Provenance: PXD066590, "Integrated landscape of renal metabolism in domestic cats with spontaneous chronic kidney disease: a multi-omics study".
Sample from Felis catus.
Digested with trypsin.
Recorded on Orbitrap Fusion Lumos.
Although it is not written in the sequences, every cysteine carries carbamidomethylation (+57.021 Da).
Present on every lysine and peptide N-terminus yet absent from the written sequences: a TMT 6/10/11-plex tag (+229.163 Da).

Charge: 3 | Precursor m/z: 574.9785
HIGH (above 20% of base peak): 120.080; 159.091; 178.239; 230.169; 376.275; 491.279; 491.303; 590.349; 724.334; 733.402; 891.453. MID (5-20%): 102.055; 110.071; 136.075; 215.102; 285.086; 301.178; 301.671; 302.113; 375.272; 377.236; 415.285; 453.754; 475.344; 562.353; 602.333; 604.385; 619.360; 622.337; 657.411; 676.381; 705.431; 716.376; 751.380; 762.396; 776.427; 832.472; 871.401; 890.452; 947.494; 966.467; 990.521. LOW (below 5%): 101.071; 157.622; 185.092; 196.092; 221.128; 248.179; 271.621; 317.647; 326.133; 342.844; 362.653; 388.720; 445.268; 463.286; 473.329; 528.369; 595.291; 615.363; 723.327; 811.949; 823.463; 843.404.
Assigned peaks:
mz,ion
376.275,y1
491.303,y2
619.360,y3
676.381,y4
733.402,y5
832.472,y6
947.494,y7
377.236,b1
491.279,b2
590.349,b3
776.427,b4
891.453,b5
990.521,b6
602.333,y3-17
301.178,y3-18(2+)
301.671,y3-17(2+)
716.376,y5-17
463.286,a2
562.353,a3
215.102,int DV
302.113,int WD
101.071,Q immonium
120.080,F immonium
159.091,W immonium
230.169,whole tag
Proposed peptide: FNVWDVGGQDK, probability 99%
Molecular formula: C73[13C]8H121N17[15N]2O22
Theoretical neutral mass: 1721.9143 Da
Intensity explained: 64%
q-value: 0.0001
From protein: ADP-ribosylation factor 6 (ARF6, A0ABI7WJL8)
Species: Felis catus